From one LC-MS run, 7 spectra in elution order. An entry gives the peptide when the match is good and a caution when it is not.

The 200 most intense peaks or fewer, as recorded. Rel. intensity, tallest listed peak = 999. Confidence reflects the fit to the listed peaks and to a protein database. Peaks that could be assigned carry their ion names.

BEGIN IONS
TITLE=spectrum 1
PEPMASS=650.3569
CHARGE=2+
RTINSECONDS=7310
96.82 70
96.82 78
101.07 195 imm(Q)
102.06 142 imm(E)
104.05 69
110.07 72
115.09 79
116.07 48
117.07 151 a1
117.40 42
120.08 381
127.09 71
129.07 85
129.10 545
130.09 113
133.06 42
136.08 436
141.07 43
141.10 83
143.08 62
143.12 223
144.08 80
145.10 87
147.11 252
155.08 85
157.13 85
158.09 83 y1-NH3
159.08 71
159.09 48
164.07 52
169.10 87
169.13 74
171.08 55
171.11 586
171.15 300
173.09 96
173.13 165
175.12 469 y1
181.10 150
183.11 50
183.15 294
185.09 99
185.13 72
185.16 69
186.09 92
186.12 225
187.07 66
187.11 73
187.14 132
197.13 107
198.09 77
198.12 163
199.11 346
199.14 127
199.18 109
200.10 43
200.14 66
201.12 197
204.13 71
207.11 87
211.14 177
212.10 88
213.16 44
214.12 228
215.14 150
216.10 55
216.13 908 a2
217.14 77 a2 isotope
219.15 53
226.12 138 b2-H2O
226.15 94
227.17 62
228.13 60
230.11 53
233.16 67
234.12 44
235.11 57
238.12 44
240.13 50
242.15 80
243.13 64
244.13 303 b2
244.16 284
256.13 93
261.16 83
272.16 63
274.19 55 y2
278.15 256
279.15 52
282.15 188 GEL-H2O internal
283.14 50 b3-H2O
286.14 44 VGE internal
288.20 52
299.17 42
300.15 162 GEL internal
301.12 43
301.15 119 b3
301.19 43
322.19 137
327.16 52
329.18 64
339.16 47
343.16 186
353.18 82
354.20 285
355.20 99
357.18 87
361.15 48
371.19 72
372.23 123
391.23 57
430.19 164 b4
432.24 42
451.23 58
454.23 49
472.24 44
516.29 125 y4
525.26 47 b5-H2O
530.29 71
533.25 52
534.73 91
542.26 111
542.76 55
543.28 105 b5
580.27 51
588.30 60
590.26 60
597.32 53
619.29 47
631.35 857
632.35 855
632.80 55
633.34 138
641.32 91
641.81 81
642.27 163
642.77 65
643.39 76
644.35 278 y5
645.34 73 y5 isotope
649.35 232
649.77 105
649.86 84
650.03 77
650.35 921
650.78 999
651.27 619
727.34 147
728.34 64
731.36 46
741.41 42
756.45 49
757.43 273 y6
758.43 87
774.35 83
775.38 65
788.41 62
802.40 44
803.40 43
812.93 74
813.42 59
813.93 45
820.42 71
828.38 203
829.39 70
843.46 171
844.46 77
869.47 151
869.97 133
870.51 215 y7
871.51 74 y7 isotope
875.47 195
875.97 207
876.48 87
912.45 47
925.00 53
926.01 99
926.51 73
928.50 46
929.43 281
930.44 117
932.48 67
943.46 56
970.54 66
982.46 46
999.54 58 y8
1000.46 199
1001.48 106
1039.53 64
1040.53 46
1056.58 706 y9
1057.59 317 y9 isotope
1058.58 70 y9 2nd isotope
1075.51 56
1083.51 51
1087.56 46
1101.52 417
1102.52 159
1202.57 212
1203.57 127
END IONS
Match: [Carbamidomethyl]-SVGELLQNQVR [likely]

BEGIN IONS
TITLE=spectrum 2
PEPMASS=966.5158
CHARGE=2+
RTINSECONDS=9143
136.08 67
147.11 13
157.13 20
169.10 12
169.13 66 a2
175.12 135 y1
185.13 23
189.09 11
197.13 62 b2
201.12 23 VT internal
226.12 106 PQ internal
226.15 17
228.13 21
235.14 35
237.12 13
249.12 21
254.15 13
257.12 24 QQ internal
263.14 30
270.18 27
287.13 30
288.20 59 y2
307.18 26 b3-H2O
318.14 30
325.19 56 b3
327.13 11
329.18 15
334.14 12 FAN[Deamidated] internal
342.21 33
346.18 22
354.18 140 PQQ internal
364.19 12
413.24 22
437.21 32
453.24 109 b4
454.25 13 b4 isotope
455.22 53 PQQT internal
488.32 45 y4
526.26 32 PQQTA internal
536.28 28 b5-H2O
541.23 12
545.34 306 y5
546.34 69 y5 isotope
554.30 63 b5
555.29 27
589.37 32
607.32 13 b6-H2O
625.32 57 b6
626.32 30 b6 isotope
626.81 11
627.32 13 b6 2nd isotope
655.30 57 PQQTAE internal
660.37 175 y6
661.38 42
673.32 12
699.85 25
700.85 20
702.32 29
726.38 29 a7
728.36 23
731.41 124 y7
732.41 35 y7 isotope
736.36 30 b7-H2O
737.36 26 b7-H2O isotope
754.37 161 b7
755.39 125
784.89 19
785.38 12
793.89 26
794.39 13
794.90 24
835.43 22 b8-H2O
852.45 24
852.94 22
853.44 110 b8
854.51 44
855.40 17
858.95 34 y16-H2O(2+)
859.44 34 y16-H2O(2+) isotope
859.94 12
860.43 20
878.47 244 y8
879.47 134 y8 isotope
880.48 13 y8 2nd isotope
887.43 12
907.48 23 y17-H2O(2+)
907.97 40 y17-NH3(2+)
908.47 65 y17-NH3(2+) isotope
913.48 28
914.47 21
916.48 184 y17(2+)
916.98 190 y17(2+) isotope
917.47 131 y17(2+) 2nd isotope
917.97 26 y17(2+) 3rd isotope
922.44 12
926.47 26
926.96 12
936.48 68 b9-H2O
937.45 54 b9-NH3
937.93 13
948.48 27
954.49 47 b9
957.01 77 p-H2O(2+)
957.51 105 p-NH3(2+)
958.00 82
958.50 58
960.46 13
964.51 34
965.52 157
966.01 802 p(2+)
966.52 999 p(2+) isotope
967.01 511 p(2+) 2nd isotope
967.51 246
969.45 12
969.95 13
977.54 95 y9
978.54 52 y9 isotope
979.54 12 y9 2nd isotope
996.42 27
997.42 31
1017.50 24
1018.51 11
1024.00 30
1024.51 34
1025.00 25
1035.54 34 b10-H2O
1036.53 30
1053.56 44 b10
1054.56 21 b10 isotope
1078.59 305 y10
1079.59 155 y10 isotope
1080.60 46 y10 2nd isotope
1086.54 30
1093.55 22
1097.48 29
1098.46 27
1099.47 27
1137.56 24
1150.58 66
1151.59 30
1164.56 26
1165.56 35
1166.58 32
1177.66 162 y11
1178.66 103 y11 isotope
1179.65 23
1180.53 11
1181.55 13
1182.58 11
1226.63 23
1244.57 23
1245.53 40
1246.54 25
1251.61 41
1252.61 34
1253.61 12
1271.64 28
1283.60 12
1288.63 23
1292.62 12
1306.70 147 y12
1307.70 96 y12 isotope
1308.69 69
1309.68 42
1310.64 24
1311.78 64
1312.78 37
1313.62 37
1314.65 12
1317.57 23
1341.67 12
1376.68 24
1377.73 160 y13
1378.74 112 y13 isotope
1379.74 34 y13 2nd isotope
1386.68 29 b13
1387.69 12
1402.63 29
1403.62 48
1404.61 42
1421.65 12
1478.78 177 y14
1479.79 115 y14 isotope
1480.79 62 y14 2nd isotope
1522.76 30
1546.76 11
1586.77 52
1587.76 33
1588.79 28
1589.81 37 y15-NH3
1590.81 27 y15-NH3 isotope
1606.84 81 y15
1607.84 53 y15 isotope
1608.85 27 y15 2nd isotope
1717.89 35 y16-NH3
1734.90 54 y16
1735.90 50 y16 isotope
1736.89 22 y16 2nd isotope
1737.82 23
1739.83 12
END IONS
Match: VPQQTAEVTVFAN[Deamidated]GTVIR via the M+1 peak [probable]
Share of listed intensity explained: 71%
Order taken from the database: T15-V16

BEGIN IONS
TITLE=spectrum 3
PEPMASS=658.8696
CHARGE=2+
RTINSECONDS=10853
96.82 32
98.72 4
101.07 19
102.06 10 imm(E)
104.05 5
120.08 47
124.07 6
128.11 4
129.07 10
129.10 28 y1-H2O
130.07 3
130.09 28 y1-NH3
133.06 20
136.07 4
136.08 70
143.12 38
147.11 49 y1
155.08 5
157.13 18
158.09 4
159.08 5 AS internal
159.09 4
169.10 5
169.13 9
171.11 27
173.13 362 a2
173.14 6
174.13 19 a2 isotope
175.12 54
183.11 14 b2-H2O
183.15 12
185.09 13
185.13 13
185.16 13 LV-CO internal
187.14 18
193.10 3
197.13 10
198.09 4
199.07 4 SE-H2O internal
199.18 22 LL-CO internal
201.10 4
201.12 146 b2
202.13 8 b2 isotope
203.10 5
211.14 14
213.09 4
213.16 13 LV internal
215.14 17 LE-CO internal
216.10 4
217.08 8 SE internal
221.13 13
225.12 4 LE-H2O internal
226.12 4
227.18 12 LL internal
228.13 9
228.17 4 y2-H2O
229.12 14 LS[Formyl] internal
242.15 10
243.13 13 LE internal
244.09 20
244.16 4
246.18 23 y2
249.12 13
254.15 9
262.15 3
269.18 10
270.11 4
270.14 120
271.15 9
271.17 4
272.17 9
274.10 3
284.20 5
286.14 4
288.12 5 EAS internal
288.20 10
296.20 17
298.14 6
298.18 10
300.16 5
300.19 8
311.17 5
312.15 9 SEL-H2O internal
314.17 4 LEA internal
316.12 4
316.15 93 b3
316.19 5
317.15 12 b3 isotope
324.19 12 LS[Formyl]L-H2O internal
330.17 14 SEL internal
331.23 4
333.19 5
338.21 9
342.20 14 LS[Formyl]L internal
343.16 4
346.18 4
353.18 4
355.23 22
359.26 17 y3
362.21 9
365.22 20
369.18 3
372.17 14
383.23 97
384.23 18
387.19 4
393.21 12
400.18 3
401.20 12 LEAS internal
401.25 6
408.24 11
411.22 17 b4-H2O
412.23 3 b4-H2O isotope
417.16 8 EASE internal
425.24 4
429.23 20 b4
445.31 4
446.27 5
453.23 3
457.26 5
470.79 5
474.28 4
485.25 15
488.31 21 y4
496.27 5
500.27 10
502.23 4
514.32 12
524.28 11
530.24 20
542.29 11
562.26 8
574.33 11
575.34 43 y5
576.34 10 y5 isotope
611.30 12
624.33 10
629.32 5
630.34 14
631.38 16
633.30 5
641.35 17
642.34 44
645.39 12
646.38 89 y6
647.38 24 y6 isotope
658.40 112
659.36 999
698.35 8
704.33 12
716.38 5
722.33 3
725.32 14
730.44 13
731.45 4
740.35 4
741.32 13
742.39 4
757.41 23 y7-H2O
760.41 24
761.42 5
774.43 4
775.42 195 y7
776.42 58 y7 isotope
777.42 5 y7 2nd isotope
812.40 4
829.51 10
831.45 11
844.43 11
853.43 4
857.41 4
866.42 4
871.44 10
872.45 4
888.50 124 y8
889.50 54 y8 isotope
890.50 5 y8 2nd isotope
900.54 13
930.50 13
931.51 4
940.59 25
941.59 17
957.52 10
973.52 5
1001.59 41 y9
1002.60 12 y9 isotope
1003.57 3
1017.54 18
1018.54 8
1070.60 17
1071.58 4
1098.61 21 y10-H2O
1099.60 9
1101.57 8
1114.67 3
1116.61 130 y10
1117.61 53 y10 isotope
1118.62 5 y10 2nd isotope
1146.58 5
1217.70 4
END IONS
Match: SLS[Formyl]LLEASELVK [probable]
Share of listed intensity explained: 41%
Order taken from the database: S1-L2

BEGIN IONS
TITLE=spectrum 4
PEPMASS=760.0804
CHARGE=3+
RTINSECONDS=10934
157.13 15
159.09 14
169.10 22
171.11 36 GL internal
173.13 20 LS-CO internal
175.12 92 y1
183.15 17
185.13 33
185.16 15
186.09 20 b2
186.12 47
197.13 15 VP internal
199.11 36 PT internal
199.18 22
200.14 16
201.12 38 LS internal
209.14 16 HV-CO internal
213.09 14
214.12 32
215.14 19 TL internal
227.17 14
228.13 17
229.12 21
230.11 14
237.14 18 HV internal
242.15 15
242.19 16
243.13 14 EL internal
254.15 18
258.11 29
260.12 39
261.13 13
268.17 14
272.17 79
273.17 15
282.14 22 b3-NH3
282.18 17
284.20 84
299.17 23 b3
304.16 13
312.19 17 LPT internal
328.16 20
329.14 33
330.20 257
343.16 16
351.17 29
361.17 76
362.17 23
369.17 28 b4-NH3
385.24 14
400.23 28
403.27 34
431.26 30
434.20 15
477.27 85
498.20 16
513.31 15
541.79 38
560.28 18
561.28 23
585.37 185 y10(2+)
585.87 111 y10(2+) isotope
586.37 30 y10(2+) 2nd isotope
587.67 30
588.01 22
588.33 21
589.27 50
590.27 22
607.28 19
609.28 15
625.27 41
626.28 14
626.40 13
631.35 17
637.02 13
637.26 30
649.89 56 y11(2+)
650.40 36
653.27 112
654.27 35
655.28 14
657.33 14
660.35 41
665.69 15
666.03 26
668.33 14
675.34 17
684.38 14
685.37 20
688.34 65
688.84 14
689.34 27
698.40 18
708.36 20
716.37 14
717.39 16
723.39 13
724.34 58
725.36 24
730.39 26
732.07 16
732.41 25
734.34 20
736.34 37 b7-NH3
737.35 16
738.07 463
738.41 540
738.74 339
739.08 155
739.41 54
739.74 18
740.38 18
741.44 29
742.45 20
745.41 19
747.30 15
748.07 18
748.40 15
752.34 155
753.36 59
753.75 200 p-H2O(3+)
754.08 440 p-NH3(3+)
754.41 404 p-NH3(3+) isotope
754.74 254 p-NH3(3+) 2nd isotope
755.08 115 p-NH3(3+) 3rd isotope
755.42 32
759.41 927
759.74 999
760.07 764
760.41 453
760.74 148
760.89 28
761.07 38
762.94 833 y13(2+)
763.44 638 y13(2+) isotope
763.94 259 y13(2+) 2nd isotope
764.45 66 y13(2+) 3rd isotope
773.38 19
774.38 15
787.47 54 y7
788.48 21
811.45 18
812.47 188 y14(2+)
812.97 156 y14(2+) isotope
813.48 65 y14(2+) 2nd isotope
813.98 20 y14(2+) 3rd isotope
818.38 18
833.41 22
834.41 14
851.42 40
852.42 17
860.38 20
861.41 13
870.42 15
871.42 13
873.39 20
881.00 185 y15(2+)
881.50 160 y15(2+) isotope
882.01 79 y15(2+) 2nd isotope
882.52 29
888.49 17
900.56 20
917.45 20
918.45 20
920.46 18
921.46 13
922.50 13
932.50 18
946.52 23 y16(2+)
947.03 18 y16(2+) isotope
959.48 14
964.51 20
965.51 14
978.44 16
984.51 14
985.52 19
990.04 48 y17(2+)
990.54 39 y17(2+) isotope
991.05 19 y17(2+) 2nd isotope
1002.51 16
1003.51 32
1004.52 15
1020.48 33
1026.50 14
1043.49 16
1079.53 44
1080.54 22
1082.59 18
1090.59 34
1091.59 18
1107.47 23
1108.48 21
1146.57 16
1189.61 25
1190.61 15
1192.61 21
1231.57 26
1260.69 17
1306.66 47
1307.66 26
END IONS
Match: QGLSMHVPEELRLPTLTTVR via the M+1 peak [probable]
Share of listed intensity explained: 37%
Order taken from the database: Q1-G2, P8-E9, L11-L13, P14-V19

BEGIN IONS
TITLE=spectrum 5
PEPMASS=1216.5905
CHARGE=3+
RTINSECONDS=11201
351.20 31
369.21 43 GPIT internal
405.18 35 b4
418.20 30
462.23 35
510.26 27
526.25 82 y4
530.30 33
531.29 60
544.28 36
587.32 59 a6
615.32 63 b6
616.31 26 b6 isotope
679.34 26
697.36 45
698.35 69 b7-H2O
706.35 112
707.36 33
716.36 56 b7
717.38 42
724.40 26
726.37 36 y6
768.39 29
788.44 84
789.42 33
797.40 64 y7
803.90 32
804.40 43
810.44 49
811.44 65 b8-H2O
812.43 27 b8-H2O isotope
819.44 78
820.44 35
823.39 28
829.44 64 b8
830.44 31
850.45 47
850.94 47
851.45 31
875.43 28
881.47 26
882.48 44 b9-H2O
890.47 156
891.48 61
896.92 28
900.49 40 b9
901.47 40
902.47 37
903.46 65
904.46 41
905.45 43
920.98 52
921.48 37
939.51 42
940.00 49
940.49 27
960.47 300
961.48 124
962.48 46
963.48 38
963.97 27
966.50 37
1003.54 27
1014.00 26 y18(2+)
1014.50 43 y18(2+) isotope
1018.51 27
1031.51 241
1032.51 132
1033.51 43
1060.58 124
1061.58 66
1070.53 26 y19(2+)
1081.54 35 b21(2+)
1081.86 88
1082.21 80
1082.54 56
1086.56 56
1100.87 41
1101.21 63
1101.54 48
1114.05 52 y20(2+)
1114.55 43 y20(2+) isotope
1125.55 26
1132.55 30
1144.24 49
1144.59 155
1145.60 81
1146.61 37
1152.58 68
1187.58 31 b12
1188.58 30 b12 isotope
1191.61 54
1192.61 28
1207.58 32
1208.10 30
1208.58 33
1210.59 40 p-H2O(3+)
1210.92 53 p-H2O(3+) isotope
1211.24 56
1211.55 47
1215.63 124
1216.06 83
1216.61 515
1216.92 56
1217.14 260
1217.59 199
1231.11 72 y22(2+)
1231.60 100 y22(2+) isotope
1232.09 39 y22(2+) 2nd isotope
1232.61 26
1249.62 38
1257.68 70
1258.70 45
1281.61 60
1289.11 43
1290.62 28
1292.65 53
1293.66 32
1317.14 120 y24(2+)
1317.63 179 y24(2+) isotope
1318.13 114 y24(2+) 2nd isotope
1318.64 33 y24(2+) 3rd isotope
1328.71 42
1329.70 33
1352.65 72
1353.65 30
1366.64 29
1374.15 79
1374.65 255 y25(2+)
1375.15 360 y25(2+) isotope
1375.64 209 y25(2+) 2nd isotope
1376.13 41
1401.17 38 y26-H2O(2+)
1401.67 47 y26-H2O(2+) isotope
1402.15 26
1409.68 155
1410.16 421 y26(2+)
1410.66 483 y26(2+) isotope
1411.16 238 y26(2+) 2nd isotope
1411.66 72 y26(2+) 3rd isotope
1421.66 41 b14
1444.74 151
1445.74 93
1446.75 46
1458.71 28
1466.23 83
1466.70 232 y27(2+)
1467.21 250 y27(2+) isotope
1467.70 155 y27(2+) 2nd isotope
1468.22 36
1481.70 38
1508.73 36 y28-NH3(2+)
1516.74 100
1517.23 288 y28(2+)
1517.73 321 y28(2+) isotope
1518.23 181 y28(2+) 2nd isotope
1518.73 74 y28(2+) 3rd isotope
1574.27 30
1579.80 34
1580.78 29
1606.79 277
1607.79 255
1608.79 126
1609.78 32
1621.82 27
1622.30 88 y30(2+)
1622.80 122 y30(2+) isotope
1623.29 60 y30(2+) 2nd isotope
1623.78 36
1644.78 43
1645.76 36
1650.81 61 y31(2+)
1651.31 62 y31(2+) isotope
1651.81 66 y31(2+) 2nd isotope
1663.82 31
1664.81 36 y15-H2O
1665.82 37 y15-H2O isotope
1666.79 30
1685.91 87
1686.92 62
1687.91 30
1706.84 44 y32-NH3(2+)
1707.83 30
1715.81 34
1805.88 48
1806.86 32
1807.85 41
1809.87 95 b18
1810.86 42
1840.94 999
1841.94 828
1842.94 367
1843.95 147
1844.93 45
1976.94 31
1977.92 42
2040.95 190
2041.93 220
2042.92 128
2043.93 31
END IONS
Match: FAEGPITLAN[Deamidated]GDSFSLTSRPVSC[Carbamidomethyl]NQSIATVTYDK [probable]
Share of listed intensity explained: 35%
Order taken from the database: F1-E3, P5-I6, G11-D12, S13-F14, T17-S18, R19-V21, S22-I27, T29-V30, T31-K34

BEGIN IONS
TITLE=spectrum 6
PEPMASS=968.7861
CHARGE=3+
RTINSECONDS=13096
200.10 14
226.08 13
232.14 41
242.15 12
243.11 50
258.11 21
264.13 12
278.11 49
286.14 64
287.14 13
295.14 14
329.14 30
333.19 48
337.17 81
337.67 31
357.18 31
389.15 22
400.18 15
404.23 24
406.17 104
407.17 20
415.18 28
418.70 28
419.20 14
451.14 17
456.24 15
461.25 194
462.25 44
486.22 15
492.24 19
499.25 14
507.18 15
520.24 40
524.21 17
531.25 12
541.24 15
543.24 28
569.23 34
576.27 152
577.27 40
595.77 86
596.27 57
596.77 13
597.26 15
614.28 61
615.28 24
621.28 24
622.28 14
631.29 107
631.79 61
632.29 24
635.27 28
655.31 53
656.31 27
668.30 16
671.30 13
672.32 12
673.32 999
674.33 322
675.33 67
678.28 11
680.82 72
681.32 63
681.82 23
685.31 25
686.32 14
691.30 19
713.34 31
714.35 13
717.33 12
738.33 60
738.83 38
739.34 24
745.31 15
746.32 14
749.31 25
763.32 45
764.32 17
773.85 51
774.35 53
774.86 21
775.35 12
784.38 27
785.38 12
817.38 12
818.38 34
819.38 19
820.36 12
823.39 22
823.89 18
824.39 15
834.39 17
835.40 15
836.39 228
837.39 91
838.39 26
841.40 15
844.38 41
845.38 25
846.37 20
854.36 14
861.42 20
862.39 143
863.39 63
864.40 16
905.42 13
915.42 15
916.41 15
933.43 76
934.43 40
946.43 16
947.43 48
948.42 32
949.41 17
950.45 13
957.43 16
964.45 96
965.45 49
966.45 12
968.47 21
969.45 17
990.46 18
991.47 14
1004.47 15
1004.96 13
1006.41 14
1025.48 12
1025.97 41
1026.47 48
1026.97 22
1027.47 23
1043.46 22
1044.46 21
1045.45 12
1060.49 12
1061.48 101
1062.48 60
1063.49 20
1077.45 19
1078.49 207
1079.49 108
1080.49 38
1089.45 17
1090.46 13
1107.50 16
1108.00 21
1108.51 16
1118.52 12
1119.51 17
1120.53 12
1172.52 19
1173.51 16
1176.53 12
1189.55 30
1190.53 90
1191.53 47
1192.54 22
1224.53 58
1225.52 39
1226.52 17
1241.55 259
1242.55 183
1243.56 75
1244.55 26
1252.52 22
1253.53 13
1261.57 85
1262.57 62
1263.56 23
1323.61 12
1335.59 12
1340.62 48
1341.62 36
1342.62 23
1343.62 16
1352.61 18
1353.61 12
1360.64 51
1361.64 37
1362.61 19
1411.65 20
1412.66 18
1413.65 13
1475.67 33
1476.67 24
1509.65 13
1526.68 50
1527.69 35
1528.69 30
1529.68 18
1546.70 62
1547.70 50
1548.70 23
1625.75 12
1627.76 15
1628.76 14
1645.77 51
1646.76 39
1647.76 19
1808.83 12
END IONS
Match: no confident match

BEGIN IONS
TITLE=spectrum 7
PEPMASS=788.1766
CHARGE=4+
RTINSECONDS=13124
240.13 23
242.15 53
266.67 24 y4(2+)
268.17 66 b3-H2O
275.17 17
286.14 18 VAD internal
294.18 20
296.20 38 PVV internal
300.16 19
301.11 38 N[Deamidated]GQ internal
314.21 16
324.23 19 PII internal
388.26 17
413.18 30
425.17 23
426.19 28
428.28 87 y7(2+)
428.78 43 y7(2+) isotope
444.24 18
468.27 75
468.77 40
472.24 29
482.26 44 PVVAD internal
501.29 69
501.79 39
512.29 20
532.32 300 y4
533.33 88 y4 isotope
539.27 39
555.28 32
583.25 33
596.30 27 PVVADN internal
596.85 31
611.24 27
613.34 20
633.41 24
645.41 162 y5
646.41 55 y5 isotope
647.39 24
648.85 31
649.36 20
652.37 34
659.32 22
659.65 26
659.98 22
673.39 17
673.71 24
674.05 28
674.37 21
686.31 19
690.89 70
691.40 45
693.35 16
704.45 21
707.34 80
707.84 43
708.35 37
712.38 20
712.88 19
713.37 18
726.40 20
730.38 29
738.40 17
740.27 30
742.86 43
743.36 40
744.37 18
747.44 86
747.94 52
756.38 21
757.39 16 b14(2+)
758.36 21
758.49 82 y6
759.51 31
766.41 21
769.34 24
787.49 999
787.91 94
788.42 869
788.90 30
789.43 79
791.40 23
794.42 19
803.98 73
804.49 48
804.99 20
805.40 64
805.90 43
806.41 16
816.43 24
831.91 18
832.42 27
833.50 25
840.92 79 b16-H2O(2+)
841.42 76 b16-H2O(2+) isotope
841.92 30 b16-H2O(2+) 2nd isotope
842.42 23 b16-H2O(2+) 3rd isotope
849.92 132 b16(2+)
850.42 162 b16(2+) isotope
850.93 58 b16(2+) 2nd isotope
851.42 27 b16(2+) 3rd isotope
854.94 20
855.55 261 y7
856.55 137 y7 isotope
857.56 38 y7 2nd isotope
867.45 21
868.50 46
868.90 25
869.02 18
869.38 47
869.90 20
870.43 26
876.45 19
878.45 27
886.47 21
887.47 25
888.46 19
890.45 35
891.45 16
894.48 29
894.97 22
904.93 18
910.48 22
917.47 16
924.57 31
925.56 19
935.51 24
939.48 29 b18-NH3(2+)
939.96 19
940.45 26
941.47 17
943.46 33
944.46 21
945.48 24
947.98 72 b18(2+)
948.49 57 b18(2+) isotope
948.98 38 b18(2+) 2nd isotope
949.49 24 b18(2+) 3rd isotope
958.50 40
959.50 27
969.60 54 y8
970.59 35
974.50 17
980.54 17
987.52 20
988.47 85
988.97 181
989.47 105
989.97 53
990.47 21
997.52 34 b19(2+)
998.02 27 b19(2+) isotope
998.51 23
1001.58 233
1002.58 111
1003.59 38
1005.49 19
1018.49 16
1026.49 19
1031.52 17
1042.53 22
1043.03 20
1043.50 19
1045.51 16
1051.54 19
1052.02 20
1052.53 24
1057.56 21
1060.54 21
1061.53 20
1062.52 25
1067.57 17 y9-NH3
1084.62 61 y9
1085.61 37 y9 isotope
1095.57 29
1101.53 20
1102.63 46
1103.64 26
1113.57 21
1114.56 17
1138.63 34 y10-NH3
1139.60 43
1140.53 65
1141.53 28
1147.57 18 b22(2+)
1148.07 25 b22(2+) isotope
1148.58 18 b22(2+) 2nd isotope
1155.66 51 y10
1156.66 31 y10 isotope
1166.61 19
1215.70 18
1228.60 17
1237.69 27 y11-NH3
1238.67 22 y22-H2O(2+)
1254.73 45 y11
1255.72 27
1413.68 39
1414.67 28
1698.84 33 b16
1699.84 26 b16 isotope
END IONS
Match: LTAPSQGTPIRFEN[Deamidated]GQPVVADNPIIPFIR via the M+1 peak [probable]
Share of listed intensity explained: 30%
Order taken from the database: L1-N14, G15-Q16, P17-V18, P26-R29

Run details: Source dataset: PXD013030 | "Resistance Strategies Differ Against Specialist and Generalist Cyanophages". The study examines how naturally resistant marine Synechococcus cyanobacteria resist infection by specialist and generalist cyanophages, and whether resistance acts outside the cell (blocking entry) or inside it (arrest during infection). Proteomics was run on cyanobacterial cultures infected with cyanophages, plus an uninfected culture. Sample details: organism: Synechococcus; treatment: cyanophage infection. Digestion: trypsin. Tandem mass spectra were obtained on Q Exactive by means of HCD fragmentation.